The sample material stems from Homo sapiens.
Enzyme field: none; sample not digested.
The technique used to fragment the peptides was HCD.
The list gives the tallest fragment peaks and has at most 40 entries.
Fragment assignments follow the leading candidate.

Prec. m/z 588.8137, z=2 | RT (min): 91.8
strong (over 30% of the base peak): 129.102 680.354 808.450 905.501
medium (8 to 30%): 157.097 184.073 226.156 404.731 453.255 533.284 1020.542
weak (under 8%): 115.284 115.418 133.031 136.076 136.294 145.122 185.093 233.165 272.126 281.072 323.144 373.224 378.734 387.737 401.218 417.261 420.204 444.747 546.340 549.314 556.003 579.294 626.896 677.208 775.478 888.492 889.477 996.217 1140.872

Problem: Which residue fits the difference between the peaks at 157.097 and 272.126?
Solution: Difference 115.029, in line with aspartate (D) (residue mass 115.027).

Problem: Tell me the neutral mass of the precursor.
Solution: 1175.613 Da, obtained as 2 × (m/z − 1.00728).

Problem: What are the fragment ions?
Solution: a2 = 129.102; y5 = 680.354; y7 = 905.501; y6 = 808.450; b2 = 157.097; y7(2+) = 453.255; internal-PK = 226.156; y4 = 533.284; y8 = 1020.542; y6(2+) = 404.731; y3 = 420.204; b3 = 272.126; internal-FLR = 417.261; y7-NH3(2+) = 444.747; internal-PKF = 373.224

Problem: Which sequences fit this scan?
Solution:
#1 GVDPKFLRNM (prob. 0.99)